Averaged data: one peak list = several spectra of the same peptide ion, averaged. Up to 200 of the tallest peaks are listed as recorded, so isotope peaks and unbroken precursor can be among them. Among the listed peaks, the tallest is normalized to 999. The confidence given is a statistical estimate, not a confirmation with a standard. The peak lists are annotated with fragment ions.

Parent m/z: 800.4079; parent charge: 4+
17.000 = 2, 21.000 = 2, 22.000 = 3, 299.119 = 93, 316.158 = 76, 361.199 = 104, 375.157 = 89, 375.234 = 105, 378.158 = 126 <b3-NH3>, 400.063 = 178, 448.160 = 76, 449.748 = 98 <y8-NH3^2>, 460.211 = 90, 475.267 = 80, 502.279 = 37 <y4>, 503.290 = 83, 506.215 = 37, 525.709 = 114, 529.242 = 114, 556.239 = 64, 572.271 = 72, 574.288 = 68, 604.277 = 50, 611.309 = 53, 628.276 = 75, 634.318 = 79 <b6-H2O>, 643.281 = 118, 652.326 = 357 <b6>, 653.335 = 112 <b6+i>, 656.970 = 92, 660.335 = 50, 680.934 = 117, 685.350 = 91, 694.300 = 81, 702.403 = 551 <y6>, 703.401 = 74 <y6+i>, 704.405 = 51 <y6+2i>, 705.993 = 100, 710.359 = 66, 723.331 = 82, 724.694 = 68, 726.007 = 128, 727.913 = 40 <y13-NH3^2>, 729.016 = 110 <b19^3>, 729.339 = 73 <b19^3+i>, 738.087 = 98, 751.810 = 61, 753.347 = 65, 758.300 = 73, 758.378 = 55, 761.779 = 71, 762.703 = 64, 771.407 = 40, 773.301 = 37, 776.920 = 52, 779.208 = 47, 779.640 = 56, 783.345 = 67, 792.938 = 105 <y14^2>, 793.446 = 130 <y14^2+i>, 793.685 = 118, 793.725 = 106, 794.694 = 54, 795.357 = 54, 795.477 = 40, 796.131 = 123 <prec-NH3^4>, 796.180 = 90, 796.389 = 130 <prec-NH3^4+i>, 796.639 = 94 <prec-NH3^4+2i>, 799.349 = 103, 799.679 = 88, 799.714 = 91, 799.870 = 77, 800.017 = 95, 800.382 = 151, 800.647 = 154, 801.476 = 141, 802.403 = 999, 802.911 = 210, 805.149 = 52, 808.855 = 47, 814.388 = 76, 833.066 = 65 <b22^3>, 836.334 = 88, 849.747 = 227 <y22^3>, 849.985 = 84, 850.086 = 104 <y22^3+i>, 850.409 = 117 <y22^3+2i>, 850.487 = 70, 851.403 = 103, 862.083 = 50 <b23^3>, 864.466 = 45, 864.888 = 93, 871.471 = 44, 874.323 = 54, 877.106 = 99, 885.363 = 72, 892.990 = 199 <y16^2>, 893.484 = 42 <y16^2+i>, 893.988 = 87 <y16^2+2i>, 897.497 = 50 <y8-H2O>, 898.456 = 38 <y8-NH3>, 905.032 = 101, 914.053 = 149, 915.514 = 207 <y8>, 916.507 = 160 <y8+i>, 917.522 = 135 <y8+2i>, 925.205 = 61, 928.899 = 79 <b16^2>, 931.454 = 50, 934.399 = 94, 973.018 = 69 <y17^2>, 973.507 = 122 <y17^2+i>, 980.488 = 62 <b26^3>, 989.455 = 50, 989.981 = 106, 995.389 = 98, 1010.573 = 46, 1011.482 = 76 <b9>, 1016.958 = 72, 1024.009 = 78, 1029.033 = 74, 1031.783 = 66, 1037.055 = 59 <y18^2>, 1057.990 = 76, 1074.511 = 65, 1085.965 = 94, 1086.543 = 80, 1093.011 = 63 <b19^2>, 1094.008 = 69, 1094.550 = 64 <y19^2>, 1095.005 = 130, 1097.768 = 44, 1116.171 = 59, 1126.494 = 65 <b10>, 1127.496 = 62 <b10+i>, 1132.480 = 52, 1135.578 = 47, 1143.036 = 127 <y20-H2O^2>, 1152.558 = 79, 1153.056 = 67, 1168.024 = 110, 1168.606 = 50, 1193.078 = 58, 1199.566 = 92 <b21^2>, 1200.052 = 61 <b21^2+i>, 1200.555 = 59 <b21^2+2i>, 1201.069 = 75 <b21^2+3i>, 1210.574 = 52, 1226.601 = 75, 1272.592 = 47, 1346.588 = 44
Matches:
1) KEHASVPFDDQC(cam)SILEKEAVNVSLQNLK (0.90)
Bond coverage: 14 of 27
Order taken from the database: K1-V6, P7-D9, S13-I14, L15-E16, K17-A19, Q25-N26, L27-K28

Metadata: The sample originates from Zea mays. The technique used to fragment the peptides was CID.